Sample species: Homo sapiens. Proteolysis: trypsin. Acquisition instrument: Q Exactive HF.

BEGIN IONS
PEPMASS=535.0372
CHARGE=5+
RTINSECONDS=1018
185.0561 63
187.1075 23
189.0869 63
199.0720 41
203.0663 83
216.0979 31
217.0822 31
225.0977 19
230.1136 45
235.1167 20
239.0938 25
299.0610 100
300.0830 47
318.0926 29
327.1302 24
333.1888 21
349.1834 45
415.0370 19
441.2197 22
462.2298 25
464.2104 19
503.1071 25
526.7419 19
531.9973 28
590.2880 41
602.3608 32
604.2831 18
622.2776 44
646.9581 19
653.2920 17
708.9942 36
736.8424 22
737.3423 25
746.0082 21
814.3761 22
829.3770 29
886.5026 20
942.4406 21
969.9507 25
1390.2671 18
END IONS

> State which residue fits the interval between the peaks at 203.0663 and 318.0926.
The separation is 115.0263, consistent with aspartate (D) at residue mass 115.0269.

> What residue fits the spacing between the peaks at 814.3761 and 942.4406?
The gap comes to 128.0645. The residue that fits is glutamine (Q), residue mass 128.0586.

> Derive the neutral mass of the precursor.
Computed: 2670.150 Da. Method: (m/z − 1.00728) × 5.

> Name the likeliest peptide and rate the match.
1) DSDTQSVSGHGQAGHHQQSHQESAR, 0.99

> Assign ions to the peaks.
333.1888 → y3
462.2298 → y4
590.2880 → y5
814.3761 → y7
942.4406 → y8
604.2831 → y10²⁺
736.8424 → y13²⁺
829.3770 → y15²⁺
969.9507 → y18²⁺
646.9581 → y18³⁺
708.9942 → y20³⁺
203.0663 → b2
318.0926 → b3
526.7419 → y9-H2O²⁺
185.0561 → b2-H2O
300.0830 → b3-H2O
187.1075 → internal SV
189.0869 → internal DT-CO
199.0720 → internal DT-H2O
216.0979 → internal QS
217.0822 → internal DT
225.0977 → internal SH
230.1136 → internal TQ
737.3423 → y13²⁺ M+1